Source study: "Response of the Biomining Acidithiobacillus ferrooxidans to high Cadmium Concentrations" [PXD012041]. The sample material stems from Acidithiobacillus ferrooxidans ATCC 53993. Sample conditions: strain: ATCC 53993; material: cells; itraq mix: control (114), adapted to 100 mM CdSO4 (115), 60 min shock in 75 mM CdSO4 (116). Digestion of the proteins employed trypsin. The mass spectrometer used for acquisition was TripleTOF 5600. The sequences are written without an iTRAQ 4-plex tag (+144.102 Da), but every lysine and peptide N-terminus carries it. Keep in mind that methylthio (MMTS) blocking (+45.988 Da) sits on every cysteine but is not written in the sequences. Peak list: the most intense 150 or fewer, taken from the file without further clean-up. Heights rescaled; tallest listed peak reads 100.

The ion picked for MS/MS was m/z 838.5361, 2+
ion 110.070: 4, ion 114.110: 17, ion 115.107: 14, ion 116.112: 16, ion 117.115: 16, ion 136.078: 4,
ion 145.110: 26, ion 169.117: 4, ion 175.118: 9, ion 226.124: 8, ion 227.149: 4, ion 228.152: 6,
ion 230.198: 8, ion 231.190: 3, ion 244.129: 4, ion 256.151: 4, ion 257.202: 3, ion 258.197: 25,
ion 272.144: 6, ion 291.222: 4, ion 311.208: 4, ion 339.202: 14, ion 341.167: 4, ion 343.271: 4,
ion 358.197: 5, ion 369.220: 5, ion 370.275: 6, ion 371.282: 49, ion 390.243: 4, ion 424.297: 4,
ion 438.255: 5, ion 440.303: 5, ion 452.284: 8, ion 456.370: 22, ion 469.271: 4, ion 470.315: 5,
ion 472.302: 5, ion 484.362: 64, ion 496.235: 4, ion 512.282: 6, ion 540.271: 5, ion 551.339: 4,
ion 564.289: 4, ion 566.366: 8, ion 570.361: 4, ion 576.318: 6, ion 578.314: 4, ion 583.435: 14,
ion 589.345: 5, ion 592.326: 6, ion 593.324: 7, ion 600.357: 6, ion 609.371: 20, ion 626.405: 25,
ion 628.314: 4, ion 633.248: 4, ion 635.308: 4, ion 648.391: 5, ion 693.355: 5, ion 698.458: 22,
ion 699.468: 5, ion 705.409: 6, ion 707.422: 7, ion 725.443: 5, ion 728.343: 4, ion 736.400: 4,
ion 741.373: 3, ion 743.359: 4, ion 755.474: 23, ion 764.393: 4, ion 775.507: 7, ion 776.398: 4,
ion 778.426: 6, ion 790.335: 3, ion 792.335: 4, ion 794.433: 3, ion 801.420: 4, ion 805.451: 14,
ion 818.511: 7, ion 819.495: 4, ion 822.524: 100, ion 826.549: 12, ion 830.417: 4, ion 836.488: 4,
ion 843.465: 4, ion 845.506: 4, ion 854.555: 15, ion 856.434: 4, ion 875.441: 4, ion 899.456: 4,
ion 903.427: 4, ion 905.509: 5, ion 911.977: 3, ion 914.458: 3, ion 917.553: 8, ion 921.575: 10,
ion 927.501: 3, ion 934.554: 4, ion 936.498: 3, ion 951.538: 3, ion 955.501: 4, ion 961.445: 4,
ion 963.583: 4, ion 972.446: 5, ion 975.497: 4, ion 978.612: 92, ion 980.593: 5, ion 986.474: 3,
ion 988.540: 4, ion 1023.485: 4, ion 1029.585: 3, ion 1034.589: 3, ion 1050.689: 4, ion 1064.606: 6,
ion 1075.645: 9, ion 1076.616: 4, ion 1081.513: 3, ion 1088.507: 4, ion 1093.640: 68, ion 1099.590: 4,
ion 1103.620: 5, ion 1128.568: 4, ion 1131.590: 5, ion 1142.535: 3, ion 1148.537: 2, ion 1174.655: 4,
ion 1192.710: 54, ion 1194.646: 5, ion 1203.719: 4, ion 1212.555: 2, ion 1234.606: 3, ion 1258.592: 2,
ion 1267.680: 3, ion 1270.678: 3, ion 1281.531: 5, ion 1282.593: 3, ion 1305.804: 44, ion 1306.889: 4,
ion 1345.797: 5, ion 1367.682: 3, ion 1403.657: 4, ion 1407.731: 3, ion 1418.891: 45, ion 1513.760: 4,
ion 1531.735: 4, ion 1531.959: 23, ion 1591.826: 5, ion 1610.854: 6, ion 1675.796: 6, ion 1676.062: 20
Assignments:
ion	m/z
tag reporter	114.110
tag reporter	115.107
tag reporter	116.112
tag reporter	117.115
tag ion	145.110
y1	175.118
a1	230.198
b1	258.197
int. PGAL	339.202
b2	371.282
a3	456.370
b3	484.362
b4	583.435
y6-NH3	609.371
y6	626.405
b5	698.458
b5 M+1	699.468
b6	755.474
y8	822.524
b7	854.555
y9	921.575
y10	978.612
b9	1050.689
y11-H2O	1075.645
y11-NH3	1076.616
y11	1093.640
y12	1192.710
y13	1305.804
y14	1418.891
parent	1676.062
Sequences that fit:
1. ILLVDGVPVPGALLR | almost certain
Modified residues: only the fixed ones
Molecular formula: C76[13C]3H138N19[15N]O19
Calculated mass: 1675.0518 Da
Mass error: +3.5 ppm
Explained intensity: 60%
Bonds covered: 9 of 14
Protein: Glutathione synthetase (gshB, A0A2W1KGZ5)
Taxon: Acidithiobacillus ferrooxidans